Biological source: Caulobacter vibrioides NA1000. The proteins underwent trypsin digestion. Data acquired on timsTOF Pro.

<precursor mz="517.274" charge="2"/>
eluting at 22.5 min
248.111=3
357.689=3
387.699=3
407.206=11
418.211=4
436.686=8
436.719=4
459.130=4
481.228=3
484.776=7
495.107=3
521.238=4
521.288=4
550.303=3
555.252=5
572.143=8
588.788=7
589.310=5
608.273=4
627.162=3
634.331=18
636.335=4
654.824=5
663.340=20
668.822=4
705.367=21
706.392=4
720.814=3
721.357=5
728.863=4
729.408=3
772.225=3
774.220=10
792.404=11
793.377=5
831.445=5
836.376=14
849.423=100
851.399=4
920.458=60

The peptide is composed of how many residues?
It contains 10 residues.

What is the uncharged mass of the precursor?
Neutral mass: 1032.533 Da; formula: (m/z − 1.00728) × 2.

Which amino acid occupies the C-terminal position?
Arginine (R)

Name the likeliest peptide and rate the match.
IAGSANIMTR
Match probability: 99%

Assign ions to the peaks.
mz,ion
849.423,y8+
920.458,y9+
705.367,y6+
634.331,y5+
407.206,y3+
792.404,y7+
387.699,y7-H2O++

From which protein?
TonB-dependent receptor (CCNA_01859, A0A0H3C8C8), residues 160 to 169.

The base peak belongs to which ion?
m/z 849.423 corresponds to y8+, i.e. the last 8 residues (GSANIMTR), charge 1+.

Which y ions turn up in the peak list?
y3, y5, y6, y7, y8 and y9.

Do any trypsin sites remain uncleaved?
The peptide contains none.